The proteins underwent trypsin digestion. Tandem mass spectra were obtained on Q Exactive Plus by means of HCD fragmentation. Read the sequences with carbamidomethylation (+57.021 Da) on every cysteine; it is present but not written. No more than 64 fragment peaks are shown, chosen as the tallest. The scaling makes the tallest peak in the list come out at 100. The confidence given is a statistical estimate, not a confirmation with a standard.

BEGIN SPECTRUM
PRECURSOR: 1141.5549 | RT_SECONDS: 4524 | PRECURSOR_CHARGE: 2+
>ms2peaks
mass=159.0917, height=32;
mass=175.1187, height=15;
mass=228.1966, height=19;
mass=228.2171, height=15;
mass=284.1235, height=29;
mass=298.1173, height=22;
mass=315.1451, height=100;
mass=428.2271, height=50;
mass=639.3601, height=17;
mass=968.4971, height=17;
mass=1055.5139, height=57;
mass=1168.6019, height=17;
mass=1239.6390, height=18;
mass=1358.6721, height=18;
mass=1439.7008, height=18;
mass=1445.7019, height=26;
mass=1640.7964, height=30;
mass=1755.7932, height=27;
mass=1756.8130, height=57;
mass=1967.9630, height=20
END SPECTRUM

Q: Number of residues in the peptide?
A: 20 residues in total.

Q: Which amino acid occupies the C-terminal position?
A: R, arginine.

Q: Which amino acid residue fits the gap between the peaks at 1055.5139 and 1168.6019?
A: Gap 113.0880: leucine or isoleucine (L/I), residue mass 113.0841.

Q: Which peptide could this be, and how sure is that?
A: WQLVDSNAEALSFFELDAAR, probability 0.99

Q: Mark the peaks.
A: 175.1187 -> y1+; 968.4971 -> y8+; 1055.5139 -> y9+; 1168.6019 -> y10+; 1239.6390 -> y11+; 1439.7008 -> y13+; 1640.7964 -> y15+; 1755.7932 -> y16+; 1967.9630 -> y18+; 315.1451 -> b2+; 428.2271 -> b3+; 298.1173 -> b2-NH3+; 159.0917 -> immonium W